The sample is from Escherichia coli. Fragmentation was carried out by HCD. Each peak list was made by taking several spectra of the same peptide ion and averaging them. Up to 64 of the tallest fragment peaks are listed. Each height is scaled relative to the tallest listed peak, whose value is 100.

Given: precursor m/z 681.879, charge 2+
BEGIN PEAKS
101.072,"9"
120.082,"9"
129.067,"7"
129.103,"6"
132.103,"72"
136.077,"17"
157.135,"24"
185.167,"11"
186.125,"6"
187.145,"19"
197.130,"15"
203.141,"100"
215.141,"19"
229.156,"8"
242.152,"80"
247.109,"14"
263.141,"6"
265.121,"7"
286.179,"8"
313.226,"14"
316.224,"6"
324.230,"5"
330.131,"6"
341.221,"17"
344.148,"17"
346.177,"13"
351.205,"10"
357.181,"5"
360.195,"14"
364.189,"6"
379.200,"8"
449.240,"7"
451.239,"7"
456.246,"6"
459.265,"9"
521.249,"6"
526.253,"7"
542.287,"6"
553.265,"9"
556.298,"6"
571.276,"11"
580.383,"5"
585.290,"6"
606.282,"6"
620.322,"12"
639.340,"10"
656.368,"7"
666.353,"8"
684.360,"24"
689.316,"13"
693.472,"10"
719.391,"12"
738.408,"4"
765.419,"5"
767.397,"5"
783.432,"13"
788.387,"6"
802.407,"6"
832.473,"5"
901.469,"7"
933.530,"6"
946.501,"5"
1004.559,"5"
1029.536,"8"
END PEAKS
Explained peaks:
132.103,y1
203.141,y2
316.224,y3
129.067,b2
242.152,b3
341.221,b4
456.246,b5
571.276,b6
684.360,b7
783.432,b8
946.501,b9
553.265,b6-H2O
666.353,b7-H2O
765.419,b8-H2O
1029.536,b10-H2O
101.072,a2
313.226,a4
656.368,a7
187.145,int(TI-CO)
197.130,int(TI-H2O)
215.141,int(TI)
247.109,int(YT-H2O)
263.141,int(VY)
265.121,int(YT)
286.179,int(TIA)
330.131,int(VDD)
344.148,int(DDI)
346.177,int(VYT-H2O)
364.189,int(VYT)
449.240,int(YTIA)
136.077,Y immonium
Rank 1: GALVDDIVYTIAL (confident)
Elemental formula: C63H103N13O20 | Theoretical neutral mass: 1361.7442 Da | Explained intensity: 68% | Protein match: Phosphate acetyltransferase (pta, P0A9M8) | Taxon: Escherichia coli | Order taken from the database: G1-A2